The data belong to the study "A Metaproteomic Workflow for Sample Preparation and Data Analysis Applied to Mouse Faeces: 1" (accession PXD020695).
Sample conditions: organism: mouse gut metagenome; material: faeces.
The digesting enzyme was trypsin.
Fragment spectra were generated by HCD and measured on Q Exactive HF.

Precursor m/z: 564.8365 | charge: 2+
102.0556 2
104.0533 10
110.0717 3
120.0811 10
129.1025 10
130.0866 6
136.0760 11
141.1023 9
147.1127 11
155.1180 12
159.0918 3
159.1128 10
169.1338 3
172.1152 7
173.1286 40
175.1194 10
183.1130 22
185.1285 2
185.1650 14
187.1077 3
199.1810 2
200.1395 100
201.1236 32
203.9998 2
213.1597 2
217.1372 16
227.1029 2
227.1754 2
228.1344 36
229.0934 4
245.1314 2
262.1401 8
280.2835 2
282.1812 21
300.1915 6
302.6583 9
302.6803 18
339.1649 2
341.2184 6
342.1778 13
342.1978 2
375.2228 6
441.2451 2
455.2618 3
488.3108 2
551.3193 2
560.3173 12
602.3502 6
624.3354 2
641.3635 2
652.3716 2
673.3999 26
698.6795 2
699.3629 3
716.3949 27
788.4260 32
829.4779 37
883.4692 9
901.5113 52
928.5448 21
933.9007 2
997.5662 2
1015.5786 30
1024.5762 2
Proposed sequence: ISVINNLLDK (almost certain)
Mods: none
Molecular formula: C50H89N13O16
Mass error: +3.0 ppm
Intensity explained: 42%
Cleavages seen: 9 of 9
Marked peaks: 147.1127 -> y1+, 262.1401 -> y2+, 375.2228 -> y3+, 488.3108 -> y4+, 602.3502 -> y5+, 716.3949 -> y6+, 829.4779 -> y7+, 928.5448 -> y8+, 1015.5786 -> y9+, 201.1236 -> b2+, 300.1915 -> b3+, 641.3635 -> b6+, 129.1025 -> y1-H2O+, 130.0866 -> y1-NH3+, 699.3629 -> y6-NH3+, 997.5662 -> y9-H2O+, 183.1130 -> b2-H2O+, 282.1812 -> b3-H2O+, 624.3354 -> b6-NH3+, 173.1286 -> a2+, 341.2184 -> int(NLL), 342.1778 -> int(INN), 441.2451 -> int(VINN), 455.2618 -> int(INNL)